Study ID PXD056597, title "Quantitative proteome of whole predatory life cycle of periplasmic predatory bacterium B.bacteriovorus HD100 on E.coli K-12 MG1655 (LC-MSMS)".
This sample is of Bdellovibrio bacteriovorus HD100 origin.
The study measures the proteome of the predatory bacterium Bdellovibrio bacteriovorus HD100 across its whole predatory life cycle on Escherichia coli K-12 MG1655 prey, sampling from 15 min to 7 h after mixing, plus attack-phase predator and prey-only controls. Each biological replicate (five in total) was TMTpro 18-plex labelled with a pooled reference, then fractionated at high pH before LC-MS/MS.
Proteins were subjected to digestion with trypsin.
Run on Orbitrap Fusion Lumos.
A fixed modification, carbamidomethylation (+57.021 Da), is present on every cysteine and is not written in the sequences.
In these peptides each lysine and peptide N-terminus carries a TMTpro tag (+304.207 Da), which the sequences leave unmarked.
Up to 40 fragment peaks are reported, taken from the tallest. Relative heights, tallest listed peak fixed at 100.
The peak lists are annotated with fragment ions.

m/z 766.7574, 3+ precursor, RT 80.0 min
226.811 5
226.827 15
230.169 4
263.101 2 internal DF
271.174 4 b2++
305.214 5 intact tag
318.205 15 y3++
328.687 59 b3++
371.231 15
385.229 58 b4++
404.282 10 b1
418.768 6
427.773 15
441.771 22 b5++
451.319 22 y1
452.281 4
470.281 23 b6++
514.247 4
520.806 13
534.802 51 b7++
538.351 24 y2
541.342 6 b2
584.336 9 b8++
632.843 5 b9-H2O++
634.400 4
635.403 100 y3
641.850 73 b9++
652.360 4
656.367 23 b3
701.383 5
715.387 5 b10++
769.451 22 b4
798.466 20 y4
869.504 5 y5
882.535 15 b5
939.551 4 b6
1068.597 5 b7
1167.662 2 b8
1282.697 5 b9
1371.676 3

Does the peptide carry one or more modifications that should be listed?
No modification to report.

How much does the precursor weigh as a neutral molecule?
Neutral mass: 2297.250 Da; formula: (m/z − 1.00728) × 3.

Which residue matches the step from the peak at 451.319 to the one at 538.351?
The peaks are 87.032 apart, matching serine (S) with residue mass 87.032.

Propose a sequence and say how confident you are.
VHDLIGEVDFAYPSK (confidence 99%)